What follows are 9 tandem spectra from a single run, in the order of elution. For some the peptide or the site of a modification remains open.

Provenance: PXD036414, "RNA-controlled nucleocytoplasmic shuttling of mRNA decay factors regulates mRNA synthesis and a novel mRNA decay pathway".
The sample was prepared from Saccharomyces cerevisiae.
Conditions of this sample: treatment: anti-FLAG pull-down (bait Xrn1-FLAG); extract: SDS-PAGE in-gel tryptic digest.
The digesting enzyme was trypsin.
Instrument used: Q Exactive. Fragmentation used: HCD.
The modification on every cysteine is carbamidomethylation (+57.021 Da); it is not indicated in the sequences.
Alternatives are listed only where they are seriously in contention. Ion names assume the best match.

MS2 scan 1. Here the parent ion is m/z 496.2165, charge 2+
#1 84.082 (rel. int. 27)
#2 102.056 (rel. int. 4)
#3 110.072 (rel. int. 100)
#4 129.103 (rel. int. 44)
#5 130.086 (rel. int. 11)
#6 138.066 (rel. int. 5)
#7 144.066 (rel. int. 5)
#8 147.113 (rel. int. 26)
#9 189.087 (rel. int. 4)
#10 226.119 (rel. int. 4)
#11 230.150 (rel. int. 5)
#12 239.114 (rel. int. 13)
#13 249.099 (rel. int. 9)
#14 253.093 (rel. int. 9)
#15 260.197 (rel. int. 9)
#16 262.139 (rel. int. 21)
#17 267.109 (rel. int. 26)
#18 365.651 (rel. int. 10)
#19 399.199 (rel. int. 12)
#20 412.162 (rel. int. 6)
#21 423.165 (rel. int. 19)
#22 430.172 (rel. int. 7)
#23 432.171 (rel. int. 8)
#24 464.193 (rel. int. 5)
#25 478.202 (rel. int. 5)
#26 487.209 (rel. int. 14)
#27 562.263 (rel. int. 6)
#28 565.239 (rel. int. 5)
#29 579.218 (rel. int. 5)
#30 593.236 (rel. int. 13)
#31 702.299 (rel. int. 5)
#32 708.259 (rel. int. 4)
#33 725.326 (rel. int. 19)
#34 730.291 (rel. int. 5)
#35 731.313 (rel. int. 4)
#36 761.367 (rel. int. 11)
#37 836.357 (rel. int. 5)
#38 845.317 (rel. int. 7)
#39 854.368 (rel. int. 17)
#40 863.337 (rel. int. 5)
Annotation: {"147.11": "y1 +K", "262.14": "y2 +D", "399.20": "y3 +H", "562.26": "y4 +Y", "725.33": "y5 +Y", "854.37": "y6 +E", "267.11": "b2 +HE", "430.17": "b3 +Y", "593.24": "b4 +Y", "730.29": "b5 +H", "365.65": "b5(2+)", "845.32": "b6 +D", "423.17": "b6(2+)", "129.10": "y1-18", "130.09": "y1-17", "836.36": "y6-18", "249.10": "b2-18", "412.16": "b3-18", "239.11": "a2", "565.24": "a4", "702.30": "a5", "487.21": "precursor-18(2+)", "253.09": "internal-HD", "464.19": "internal-YYH", "579.22": "internal-YYHD", "84.08": "imm(K-17)", "102.06": "imm(E)", "110.07": "imm(H)"}
Proposed peptides:
1) HEYYHDK	99%

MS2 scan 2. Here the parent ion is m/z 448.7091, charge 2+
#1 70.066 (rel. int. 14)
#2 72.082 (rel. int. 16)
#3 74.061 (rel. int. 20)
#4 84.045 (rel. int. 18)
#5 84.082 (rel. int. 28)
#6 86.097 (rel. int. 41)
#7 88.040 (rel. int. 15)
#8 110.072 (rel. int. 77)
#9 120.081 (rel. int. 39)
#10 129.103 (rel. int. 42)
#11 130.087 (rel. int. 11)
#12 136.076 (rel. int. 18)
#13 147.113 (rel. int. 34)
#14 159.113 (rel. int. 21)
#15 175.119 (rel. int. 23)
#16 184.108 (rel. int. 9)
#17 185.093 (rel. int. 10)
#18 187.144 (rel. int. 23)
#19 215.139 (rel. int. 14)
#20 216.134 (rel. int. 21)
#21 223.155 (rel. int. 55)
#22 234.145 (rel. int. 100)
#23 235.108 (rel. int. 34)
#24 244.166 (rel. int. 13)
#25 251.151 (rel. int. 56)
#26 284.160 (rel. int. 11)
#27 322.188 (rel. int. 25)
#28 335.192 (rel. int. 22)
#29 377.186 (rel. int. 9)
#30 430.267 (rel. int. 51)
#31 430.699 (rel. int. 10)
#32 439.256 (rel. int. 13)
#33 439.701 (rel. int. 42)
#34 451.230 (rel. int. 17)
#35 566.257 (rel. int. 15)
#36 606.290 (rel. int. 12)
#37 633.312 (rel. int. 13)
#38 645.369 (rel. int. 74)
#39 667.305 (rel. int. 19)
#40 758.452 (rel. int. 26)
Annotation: {"175.12": "y1 +R", "322.19": "y2 +F", "451.23": "y3 +E", "566.26": "y4 +D", "667.31": "y5 +T", "439.70": "precursor-18(2+)", "74.06": "imm(T)", "84.05": "imm(E-18)", "88.04": "imm(D)", "120.08": "imm(F)"}
Proposed peptides:
1) QTTDEFR	99%

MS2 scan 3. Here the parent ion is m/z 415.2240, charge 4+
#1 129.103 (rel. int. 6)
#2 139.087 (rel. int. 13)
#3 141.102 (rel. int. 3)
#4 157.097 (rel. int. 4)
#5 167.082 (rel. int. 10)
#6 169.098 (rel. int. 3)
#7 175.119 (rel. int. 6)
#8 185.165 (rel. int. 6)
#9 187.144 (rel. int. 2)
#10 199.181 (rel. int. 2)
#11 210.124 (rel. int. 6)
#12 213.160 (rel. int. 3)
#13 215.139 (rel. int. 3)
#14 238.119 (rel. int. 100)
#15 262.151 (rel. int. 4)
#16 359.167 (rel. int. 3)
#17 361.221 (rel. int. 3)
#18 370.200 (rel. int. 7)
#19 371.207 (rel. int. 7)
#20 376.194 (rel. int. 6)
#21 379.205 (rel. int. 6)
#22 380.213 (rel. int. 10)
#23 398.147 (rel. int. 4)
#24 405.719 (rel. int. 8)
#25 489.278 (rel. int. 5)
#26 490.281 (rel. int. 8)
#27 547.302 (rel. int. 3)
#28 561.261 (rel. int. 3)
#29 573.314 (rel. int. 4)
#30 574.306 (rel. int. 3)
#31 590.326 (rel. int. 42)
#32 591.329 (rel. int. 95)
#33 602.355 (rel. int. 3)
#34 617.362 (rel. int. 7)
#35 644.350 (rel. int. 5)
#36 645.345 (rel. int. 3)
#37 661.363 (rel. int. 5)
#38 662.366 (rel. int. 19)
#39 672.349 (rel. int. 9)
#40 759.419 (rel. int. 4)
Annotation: {"175.12": "y1 +R", "561.26": "y4 +EQE"}
Proposed peptides:
1) KILEENELKEQER	60%

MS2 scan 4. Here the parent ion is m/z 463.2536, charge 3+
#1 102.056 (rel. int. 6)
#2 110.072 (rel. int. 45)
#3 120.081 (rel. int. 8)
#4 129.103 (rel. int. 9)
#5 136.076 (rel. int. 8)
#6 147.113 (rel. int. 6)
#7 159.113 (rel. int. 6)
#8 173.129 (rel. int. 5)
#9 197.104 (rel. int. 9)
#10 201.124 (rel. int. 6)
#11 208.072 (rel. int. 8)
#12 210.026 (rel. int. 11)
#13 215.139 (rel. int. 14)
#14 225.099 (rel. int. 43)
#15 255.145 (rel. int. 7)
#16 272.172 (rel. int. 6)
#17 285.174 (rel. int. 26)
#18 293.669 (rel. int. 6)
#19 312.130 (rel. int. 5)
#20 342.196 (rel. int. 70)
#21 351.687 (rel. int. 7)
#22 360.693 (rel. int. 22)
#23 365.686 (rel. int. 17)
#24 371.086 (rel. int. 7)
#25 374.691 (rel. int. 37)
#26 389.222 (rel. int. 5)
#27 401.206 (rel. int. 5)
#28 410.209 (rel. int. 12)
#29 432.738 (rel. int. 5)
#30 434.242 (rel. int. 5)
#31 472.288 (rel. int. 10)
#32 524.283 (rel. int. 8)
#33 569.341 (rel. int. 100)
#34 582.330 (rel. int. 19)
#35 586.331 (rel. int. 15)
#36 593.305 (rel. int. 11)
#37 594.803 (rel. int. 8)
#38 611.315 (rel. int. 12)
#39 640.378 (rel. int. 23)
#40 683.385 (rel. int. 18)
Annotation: {"272.17": "y2 +PR", "472.29": "y4 +SI", "569.34": "y5 +P", "285.17": "y5(2+)", "640.38": "y6 +A", "389.22": "y7(2+) +H", "432.74": "y8(2+) +S", "582.33": "y11(2+) +SLV", "434.24": "y12(3+) +H", "225.10": "b2 +SH", "312.13": "b3 +S", "524.28": "b5 +LV", "611.32": "b6 +S", "374.69": "b7(2+) +H", "410.21": "b8(2+) +A", "255.15": "y2-17", "593.31": "b6-18", "365.69": "b7-18(2+)", "401.21": "b8-18(2+)", "197.10": "a2", "173.13": "internal-SL-28", "201.12": "internal-SL", "110.07": "imm(H)"}
Proposed peptides:
1) SHSLVSHAPSIPR	99%

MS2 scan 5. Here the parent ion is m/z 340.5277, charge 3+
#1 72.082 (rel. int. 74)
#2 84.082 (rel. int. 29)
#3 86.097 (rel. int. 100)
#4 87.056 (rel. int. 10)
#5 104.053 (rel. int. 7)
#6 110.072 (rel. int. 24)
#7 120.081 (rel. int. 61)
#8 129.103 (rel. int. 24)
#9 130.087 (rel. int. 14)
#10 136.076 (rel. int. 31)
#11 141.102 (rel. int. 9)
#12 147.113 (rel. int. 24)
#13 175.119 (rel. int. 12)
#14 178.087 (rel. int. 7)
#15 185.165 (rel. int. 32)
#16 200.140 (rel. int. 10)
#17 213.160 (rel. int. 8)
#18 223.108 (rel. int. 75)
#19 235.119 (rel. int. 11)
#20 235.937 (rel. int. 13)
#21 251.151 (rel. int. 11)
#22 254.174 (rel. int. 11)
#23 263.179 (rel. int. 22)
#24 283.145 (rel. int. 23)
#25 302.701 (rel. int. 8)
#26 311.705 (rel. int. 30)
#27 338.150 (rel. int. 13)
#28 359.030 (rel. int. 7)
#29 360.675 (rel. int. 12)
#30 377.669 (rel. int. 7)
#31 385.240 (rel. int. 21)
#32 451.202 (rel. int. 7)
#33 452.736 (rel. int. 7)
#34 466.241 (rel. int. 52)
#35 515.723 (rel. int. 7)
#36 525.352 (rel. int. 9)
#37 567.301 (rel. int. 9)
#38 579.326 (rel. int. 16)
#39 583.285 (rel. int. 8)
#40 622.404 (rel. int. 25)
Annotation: {"147.11": "y1 +K", "525.35": "y4 +HLK", "263.18": "y4(2+)", "622.40": "y5 +P", "311.71": "y5(2+)", "385.24": "y6(2+) +F", "129.10": "y1-18", "130.09": "y1-17", "223.11": "a2", "235.12": "internal-PH", "251.15": "internal-HL", "84.08": "imm(K-17)", "86.10": "imm(L/I)", "110.07": "imm(H)", "120.08": "imm(F)", "136.08": "imm(Y)"}
Proposed peptides:
1) SYFPHLKK	99%

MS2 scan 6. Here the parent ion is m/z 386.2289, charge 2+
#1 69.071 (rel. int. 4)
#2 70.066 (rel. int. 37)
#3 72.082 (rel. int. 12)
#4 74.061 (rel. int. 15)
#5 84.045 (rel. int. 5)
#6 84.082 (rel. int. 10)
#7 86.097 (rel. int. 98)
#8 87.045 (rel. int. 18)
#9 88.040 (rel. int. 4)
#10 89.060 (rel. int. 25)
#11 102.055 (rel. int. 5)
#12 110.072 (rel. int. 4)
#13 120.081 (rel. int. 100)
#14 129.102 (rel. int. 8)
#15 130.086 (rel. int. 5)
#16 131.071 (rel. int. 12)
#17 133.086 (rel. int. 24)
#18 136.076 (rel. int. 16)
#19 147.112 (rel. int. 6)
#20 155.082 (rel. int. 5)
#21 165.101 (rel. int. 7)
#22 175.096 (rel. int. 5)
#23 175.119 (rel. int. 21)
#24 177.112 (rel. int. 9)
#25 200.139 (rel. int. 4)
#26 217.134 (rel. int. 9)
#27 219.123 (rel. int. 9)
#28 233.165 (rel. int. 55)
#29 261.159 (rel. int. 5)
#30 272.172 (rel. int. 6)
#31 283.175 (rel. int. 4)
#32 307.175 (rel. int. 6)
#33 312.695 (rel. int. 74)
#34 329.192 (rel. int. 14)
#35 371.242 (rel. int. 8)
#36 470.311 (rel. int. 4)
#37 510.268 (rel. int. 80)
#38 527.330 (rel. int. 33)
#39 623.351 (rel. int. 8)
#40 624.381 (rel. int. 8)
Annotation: {"175.12": "y1 +R", "272.17": "y2 +P", "371.24": "y3 +V", "470.31": "y4 +V", "527.33": "y5 +G", "624.38": "y6 +P", "312.70": "y6(2+)", "217.13": "a2", "70.07": "imm(P)", "72.08": "imm(V)", "120.08": "imm(F)"}
Proposed peptides:
1) FPGVVPR	99%

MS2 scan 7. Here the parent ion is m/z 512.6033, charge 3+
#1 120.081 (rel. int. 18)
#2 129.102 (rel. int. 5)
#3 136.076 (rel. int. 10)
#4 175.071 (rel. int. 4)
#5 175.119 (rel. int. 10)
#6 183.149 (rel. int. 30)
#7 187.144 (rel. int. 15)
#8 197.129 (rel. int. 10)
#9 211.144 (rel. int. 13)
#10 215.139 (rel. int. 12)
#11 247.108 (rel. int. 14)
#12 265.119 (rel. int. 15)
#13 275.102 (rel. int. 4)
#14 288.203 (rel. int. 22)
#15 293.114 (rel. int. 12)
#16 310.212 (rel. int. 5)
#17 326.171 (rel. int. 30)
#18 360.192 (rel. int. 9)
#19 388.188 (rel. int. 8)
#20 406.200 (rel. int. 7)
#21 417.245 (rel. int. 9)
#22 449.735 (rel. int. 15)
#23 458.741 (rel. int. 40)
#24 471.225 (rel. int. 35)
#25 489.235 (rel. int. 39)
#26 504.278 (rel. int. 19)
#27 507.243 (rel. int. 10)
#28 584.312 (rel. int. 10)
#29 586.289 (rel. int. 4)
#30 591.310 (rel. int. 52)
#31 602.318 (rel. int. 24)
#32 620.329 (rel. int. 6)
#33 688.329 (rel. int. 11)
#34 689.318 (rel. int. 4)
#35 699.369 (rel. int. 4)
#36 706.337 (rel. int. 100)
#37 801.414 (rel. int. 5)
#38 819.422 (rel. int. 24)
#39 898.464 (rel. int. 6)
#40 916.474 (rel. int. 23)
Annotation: {"175.12": "y1 +R", "288.20": "y2 +I", "417.25": "y3 +E", "504.28": "y4 +S", "591.31": "y5 +S", "706.34": "y6 +D", "819.42": "y7 +L", "916.47": "y8 +P", "458.74": "y8(2+)", "293.11": "b2 +EY", "406.20": "b3 +I", "507.24": "b4 +T", "620.33": "b5 +I", "688.33": "y6-18", "801.41": "y7-18", "898.46": "y8-18", "449.74": "y8-18(2+)", "275.10": "b2-18", "388.19": "b3-18", "489.24": "b4-18", "602.32": "b5-18", "699.37": "b6-18", "265.12": "a2", "175.07": "internal-SS", "183.15": "internal-IP-28", "187.14": "internal-IT-28", "197.13": "internal-IT-18", "211.14": "internal-IP", "215.14": "internal-IT", "326.17": "internal-PLD", "136.08": "imm(Y)"}
Proposed peptides:
1) EYITIPLDSSEIR	99%

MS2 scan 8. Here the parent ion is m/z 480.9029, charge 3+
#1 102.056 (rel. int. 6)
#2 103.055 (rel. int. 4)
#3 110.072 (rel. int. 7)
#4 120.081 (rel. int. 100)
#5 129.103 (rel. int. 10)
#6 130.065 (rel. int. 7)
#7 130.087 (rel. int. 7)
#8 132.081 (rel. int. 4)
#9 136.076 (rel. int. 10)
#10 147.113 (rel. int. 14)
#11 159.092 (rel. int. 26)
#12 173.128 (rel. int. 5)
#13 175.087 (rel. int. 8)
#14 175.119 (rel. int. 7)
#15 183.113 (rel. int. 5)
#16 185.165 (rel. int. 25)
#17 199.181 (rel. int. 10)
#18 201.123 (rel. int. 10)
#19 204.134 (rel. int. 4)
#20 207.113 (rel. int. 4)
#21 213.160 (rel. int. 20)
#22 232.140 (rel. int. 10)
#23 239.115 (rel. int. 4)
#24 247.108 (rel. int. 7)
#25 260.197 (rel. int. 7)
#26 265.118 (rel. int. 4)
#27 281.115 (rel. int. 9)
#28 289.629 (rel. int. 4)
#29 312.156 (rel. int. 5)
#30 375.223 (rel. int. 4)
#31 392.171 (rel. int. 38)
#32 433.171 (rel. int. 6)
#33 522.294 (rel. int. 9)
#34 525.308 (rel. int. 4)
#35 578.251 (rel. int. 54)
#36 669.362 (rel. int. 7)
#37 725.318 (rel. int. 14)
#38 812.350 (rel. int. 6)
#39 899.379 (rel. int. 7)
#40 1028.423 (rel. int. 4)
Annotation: {"175.12": "y1 +R", "232.14": "y2 +G", "392.17": "y3 +C", "578.25": "y4 +W", "289.63": "y4(2+)", "725.32": "y5 +F", "812.35": "y6 +S", "899.38": "y7 +S", "1028.42": "y8 +E", "213.16": "b2 +IV", "281.12": "y4-17(2+)", "185.17": "a2", "173.13": "internal-LS-28", "183.11": "internal-LS-18", "201.12": "internal-LS", "102.06": "imm(E)", "120.08": "imm(F)", "159.09": "imm(W)"}
Proposed peptides:
1) IVLSESSFWCGR	99%

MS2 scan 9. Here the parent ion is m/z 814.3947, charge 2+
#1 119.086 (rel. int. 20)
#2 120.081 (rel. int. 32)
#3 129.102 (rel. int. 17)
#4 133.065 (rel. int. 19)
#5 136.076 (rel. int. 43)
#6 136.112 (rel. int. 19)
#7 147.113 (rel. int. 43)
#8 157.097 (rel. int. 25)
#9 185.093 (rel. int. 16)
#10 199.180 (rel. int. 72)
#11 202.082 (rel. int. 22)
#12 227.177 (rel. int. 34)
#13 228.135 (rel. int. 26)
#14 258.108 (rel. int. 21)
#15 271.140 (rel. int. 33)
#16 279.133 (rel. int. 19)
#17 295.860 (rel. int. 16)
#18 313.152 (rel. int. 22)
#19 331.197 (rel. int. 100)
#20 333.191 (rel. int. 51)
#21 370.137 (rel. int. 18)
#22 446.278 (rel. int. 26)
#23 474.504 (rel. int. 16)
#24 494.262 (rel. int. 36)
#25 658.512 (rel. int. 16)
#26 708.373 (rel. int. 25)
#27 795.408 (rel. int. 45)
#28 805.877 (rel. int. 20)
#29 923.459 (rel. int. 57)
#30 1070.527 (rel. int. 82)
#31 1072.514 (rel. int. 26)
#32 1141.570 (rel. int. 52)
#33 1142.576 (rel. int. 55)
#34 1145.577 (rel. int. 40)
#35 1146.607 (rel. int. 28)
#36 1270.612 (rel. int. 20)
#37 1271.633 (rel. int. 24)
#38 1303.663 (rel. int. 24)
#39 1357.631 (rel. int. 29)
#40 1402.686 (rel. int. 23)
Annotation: {"147.11": "y1 +K", "333.19": "y2 +W", "446.28": "y3 +I", "708.37": "y5 +FD", "795.41": "y6 +S", "923.46": "y7 +Q", "1070.53": "y8 +F", "1141.57": "y9 +A", "1270.61": "y10 +E", "1357.63": "y11 +S", "157.10": "b2 +VG", "271.14": "b3 +N", "129.10": "a2", "805.88": "precursor-17(2+)", "202.08": "internal-NS", "120.08": "imm(F)", "1142.58": "y9 13C"}
Proposed peptides:
1) VGNSEAFQSFDIWK	99%